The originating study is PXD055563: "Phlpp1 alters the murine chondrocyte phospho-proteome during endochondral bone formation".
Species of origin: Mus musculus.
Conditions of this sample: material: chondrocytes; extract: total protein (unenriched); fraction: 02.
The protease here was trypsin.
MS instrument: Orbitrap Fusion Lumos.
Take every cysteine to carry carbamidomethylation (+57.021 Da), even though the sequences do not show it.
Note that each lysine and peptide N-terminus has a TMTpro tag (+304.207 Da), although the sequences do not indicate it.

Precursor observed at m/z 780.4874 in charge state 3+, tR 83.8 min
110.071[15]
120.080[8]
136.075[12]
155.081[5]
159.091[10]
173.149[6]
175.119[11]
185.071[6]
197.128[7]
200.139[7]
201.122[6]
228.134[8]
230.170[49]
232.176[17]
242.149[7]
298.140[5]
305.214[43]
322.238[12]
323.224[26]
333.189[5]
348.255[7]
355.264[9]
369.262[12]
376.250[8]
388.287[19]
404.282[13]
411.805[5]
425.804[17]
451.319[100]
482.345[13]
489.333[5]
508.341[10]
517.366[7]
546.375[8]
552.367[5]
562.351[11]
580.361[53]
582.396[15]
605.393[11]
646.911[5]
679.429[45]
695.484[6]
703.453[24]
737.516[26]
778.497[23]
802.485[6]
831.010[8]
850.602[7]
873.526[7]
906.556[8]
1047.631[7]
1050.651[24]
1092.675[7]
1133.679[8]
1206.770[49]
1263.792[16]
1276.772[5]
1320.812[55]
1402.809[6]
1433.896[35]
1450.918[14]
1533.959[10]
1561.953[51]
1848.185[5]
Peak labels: {"internal-QV-CO": 200.14, "internal-QV": 228.13, "internal-LQ": 242.15, "whole tag": 305.21, "b1++": 369.26, "b2++": 425.80, "y1+": 451.32, "b3++": 482.35, "b4++": 546.38, "y2-H2O+": 562.35, "y2+": 580.36, "y3+": 679.43, "b1+": 737.52, "y4+": 778.50, "b10++": 831.01, "b2+": 850.60, "y5+": 906.56, "y8+": 1133.68, "b5+": 1206.77, "b6+": 1263.79, "b7+": 1320.81, "b8+": 1433.90, "a9+": 1533.96, "b9+": 1561.95}
Match: KILQDGGLQVVEK (confident, 99%)
Modifications: only the fixed ones
Theoretical neutral mass: 2338.4406 Da
Matched intensity: 59%
Bond coverage: 12 of 12
Protein's organism: Mus musculus